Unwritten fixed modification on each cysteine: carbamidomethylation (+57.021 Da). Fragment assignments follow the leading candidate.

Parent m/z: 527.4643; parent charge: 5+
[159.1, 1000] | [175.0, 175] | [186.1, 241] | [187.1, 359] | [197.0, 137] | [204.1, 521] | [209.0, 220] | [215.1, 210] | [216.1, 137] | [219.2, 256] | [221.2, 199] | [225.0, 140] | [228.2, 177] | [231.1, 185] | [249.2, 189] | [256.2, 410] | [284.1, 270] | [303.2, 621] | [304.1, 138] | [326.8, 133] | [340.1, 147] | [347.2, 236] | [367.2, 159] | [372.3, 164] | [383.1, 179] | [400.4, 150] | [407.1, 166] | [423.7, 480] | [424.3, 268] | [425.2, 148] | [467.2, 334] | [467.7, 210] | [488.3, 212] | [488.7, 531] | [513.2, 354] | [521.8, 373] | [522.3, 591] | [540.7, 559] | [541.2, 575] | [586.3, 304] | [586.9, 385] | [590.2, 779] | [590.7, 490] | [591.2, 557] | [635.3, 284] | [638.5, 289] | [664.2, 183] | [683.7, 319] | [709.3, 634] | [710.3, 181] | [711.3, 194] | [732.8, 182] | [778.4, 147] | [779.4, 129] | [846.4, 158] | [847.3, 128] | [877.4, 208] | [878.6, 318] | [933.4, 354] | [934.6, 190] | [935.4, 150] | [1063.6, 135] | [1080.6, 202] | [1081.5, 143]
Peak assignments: none
Top candidate: no reliable match
Neutral mass: 2632.285 Da

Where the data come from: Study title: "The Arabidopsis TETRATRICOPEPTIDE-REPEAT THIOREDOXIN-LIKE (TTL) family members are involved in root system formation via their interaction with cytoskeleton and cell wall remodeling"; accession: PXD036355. The biological source of the sample is Arabidopsis thaliana. Digestion enzyme: trypsin. Instrument used: Orbitrap Fusion. Fragment masses are of low resolution, good to about 0.5 m/z.